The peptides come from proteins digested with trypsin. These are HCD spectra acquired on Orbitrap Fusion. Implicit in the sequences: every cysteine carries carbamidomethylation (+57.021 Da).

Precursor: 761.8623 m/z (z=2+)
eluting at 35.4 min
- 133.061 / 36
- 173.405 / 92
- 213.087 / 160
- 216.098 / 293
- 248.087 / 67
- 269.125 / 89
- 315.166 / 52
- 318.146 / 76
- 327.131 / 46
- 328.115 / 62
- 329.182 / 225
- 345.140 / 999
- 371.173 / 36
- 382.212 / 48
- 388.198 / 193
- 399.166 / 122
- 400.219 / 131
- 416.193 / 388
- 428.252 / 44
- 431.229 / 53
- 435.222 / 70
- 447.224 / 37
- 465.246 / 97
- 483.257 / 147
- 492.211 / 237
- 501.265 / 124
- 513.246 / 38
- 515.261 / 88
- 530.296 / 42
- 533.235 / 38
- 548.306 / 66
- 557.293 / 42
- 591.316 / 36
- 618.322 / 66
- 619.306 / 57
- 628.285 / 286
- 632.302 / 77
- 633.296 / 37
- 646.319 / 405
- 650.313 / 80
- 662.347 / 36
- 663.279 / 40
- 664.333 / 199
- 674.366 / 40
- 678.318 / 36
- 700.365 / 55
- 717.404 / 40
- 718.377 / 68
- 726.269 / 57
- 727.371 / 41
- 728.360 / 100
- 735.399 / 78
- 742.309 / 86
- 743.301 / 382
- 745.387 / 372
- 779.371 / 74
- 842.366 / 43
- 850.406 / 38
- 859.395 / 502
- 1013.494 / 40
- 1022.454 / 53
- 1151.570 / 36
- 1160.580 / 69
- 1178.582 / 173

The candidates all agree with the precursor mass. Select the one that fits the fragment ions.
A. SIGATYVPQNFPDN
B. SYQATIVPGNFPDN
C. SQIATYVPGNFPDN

Best fit: C
b and y ions matched in the spectrum: 6 for A, 8 for B and 13 for C.

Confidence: 99%
Explained peaks: 133.061 [y1], 248.087 [y2], 345.140 [y3], 492.211 [y4], 663.279 [y6], 859.395 [y8], 1022.454 [y9], 216.098 [b2], 329.182 [b3], 400.219 [b4], 501.265 [b5], 664.333 [b6], 1178.582 [b11], 327.131 [y3-H2O], 328.115 [y3-NH3], 742.309 [y7-H2O], 743.301 [y7-NH3], 842.366 [y8-NH3], 382.212 [b4-H2O], 483.257 [b5-H2O], 646.319 [b6-H2O], 745.387 [b7-H2O], 1160.580 [b11-H2O], 213.087 [int(PD)], 269.125 [int(PGN)], 416.193 [int(PGNF)], 435.222 [int(ATYV)], 513.246 [int(PGNFP)]